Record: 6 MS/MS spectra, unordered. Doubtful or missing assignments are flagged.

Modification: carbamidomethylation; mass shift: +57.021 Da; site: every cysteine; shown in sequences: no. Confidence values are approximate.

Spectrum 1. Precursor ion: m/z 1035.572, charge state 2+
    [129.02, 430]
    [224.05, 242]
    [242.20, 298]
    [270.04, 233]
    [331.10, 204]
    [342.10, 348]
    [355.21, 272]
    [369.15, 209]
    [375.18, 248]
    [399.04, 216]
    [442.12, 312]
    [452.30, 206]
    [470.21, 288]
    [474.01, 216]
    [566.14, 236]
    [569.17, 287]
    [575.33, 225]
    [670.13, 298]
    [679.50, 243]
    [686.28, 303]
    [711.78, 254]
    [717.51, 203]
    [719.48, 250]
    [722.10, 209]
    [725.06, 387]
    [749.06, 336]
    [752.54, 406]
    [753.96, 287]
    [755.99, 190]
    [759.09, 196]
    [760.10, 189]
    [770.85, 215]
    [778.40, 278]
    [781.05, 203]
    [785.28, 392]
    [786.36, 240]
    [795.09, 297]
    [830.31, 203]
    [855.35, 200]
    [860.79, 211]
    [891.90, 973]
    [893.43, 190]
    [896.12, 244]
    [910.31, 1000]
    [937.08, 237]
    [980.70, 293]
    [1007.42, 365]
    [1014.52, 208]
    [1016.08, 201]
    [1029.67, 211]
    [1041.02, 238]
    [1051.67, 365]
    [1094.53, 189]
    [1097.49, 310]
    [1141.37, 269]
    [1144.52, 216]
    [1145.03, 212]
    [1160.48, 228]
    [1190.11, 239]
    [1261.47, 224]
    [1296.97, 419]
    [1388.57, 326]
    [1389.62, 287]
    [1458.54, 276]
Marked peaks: y1-H2O+ at 129.02 | b2-H2O+ at 224.05 | b2+ at 242.20 | b3+ at 355.21 | y3+ at 375.18 | y4+ at 474.01 | b5-NH3+ at 566.14 | y5+ at 575.33 | y6-NH3+ or y12-H2O++ at 686.28 | b8-NH3+ at 893.43 | b8+ at 910.31 | b9-H2O+ at 1007.42 | y10+ at 1160.48 | y12+ at 1388.57 | y12+ iso1 at 1389.62
Ranking:
#1 LKLEVVVEDDQVQTVIDK (0.90)
Intensity explained: 27%
Cleavages seen: 7 of 17

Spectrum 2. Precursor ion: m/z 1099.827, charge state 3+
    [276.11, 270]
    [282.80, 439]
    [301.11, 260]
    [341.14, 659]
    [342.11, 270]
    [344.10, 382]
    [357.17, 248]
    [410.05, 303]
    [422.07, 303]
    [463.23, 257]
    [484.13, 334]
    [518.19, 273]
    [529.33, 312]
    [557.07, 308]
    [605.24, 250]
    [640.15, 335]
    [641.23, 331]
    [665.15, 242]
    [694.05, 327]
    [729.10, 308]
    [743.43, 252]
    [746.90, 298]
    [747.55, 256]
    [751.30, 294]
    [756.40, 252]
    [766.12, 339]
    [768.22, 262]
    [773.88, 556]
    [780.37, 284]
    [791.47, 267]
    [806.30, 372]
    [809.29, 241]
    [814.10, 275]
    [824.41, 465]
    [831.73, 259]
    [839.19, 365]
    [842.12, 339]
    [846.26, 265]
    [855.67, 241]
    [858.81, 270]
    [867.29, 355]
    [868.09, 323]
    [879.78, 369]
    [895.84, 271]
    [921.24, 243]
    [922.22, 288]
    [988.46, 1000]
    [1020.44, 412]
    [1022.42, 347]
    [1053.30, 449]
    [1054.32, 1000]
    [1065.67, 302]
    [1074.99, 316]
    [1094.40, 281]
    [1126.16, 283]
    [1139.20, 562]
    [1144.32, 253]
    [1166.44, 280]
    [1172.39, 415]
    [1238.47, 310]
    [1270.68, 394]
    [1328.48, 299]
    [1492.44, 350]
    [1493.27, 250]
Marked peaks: b3+ at 301.11 | b15++ at 729.10 | y12++ at 746.90 | y6+ at 806.30 | y7+ at 921.24 | y8+ at 1020.44 | y12+ at 1492.44 | y12+ iso1 at 1493.27
Ranking:
#1 NSVPENSEAGTVIGTFTTEDLDVDDSHEYR (0.60)

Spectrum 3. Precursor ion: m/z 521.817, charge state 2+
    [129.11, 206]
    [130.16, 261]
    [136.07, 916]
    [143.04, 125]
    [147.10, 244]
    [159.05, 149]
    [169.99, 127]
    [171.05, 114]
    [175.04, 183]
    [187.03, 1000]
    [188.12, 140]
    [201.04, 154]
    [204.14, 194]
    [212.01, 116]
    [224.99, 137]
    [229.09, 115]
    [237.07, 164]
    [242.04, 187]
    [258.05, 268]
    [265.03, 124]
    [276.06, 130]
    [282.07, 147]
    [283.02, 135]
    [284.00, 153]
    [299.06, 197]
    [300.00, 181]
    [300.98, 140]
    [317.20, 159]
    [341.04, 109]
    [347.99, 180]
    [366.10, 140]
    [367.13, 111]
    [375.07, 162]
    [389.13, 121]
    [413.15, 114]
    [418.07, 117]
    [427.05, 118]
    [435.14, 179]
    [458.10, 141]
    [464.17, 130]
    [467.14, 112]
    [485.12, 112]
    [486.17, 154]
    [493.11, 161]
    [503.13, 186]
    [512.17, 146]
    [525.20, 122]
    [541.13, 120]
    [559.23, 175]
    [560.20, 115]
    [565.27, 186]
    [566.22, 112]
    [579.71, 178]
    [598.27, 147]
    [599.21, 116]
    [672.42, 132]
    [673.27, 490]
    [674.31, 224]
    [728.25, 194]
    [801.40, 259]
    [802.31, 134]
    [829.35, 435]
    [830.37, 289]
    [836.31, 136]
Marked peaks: y1+ at 175.04 | b2-NH3+ at 224.99 | b2+ at 242.04 | y3+ at 389.13 | b4-NH3+ at 467.14 | b5+ at 541.13 | y5+ at 559.23 | y6+ at 672.42 | y7+ at 801.40 | y7+ iso1 at 802.31
Ranking:
#1 LQELGITLR (0.90)
Intensity explained: 13%
Cleavages seen: 6 of 8

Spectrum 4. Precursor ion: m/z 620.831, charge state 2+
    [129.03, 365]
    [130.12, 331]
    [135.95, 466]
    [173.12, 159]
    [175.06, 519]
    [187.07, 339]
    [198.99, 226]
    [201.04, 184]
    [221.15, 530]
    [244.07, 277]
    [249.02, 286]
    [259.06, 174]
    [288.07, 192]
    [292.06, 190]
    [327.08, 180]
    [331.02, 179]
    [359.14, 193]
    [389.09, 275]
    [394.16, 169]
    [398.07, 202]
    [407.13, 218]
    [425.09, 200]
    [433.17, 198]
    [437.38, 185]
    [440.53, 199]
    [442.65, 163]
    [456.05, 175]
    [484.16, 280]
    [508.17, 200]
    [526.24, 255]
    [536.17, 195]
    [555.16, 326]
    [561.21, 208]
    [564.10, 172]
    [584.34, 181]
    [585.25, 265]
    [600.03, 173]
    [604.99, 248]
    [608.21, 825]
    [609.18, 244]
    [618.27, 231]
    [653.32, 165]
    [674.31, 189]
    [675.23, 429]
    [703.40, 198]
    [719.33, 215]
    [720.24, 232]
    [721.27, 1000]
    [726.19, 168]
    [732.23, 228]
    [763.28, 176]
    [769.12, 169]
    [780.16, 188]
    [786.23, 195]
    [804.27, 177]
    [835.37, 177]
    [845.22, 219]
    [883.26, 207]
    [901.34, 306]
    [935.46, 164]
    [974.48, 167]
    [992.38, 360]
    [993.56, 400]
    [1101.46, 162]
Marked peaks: y1+ at 175.06 | a2+ at 221.15 | b2+ at 249.02 | y2-NH3+ at 259.06 | b3-H2O+ at 288.07 | b4-H2O+ at 389.09 | b4+ at 407.13 | y6+ at 608.21 | y6+ iso1 at 609.18 | y7+ at 721.27 | y9+ at 935.46 | y10-H2O+ at 974.48 | y10+ at 992.38
Ranking:
#1 TFGTIIGTSSTR (0.99)
Intensity explained: 30%
Cleavages seen: 6 of 11

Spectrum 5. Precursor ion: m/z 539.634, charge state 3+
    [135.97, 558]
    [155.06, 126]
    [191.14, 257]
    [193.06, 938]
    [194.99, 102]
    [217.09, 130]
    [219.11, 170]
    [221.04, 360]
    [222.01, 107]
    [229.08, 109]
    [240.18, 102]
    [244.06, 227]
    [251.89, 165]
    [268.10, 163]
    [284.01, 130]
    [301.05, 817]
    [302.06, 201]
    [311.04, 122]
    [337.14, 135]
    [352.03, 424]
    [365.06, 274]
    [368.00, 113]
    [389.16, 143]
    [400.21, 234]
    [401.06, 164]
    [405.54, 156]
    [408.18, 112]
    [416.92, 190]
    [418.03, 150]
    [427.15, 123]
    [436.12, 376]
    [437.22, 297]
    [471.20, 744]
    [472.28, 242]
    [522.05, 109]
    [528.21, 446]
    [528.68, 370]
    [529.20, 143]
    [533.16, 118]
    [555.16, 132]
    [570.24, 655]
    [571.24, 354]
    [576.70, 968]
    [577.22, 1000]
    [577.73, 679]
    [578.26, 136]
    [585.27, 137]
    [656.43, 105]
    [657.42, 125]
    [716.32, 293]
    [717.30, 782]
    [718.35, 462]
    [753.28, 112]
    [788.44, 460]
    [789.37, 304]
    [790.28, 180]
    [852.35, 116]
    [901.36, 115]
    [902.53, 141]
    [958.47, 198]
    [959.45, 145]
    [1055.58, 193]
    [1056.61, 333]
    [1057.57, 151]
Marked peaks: Y immonium at 135.97 | a2+ at 193.06 | b2+ at 221.04 | y2+ at 244.06 | y3+ at 301.05 | b3+ at 352.03 | y4+ at 400.21 | y5+ at 471.20 | y5+ iso1 at 472.28 | y11++ at 528.21 | y6+ at 570.24 | y12++ at 577.22 | b7+ at 716.32 | y7+ at 717.30 | y7+ iso1 at 718.35 | y8+ at 788.44 | y8+ iso1 at 789.37 | y9+ at 901.36 | y10+ at 958.47 | y10+ iso1 at 959.45 | y11+ at 1055.58
Ranking:
#1 GYMIPPGLAFVAVGPK (0.99)
Intensity explained: 53%
Cleavages seen: 13 of 15

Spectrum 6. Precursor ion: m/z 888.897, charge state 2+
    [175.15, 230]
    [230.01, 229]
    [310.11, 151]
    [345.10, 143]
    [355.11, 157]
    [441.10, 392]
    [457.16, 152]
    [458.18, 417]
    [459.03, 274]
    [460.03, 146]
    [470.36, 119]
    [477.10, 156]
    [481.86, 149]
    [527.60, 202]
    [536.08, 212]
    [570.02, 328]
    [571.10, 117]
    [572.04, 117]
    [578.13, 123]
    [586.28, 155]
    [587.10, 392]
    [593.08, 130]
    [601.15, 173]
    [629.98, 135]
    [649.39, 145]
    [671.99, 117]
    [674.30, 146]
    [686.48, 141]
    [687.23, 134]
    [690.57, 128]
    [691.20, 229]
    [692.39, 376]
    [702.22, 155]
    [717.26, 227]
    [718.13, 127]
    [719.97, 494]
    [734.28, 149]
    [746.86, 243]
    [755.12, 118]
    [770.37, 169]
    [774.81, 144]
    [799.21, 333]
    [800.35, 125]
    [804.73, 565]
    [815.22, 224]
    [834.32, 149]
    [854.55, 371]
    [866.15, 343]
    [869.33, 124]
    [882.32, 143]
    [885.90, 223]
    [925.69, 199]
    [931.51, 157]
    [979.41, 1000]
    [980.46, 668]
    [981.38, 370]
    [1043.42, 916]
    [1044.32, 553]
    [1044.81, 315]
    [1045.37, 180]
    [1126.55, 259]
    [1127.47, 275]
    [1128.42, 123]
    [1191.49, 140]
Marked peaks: y1+ at 175.15 | b2+ at 230.01 | b3+ at 345.10 | b4-H2O+ at 441.10 | y4+ at 458.18 | b4+ at 459.03 | b5-NH3+ at 570.02 | b5-NH3+ iso1 at 571.10 | b5+ at 587.10 | y6+ or b6+ at 734.28 | y9+ at 1043.42 | y9+ iso1 at 1044.32
Ranking:
#1 NDDNQFPIVM[Oxidation]EPADR (0.99)
Intensity explained: 26%
Cleavages seen: 7 of 14

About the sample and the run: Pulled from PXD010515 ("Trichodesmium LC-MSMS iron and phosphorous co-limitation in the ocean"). Origin (species): Trichodesmium erythraeum IMS101. Conditions of this sample: strain: IMS101. The enzyme used for digestion was trypsin. MS instrument: Orbitrap Fusion. MS2 resolution: low (0.5 m/z tolerance).